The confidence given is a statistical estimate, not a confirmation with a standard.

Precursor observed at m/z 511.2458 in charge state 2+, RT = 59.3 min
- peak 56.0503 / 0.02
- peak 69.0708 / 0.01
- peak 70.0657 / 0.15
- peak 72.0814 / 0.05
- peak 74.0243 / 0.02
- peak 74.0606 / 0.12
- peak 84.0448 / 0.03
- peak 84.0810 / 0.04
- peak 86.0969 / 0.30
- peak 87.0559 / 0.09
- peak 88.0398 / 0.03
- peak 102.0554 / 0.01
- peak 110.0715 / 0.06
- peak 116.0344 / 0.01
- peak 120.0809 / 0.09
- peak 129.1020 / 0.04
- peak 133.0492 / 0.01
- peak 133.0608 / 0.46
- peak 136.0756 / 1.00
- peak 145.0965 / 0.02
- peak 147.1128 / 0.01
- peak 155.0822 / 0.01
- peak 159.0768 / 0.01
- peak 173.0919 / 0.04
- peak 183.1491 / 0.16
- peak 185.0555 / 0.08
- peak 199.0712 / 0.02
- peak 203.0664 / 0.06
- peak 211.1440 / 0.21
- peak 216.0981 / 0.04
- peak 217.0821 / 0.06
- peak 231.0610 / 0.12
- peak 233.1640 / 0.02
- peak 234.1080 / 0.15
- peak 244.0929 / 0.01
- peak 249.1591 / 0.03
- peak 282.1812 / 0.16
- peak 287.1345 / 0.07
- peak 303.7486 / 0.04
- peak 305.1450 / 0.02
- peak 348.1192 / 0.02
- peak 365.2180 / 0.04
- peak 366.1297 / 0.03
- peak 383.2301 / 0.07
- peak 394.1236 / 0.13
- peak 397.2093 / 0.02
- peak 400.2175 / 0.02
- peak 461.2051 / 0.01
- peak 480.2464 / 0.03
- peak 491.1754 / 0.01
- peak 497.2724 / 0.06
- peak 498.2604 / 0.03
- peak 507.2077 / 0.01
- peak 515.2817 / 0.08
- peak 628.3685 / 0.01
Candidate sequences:
#1 DDYIPLATN	very high, 99%
Chemical formula: C45H68N10O17
Precursor mass error: +0.6 ppm
Intensity explained: 84%
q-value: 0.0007
Order not fixed by the main ion series: P5-L6
Ions assigned:
70.07 imm P
74.06 imm T
86.10 imm L/I
87.06 imm N
88.04 a1
116.03 y1-NH3
133.06 y1
136.08 imm Y
145.10 int(AT-CO)
155.08 int(AT-H2O)
173.09 int(AT)
183.15 int(IP-CO)
203.07 a2
211.14 int(IP)
216.10 y2-H2O
217.08 y2-NH3
231.06 b2
234.11 y2
282.18 int(PLA)
287.13 y3-H2O
305.15 y3
366.13 a3
383.23 int(PLAT)
394.12 b3
400.22 y4-H2O
497.27 y5-H2O
498.26 y5-NH3
507.21 b4
515.28 y5
628.37 y6

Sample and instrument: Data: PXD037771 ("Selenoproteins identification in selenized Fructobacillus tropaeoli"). This sample is of Fructobacillus tropaeoli origin. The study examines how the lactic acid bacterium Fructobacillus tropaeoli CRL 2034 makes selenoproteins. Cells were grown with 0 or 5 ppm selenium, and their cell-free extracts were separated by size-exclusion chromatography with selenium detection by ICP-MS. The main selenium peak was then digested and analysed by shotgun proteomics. Digestion was done with trypsin. Instrument: Q Exactive HF; fragmentation: HCD.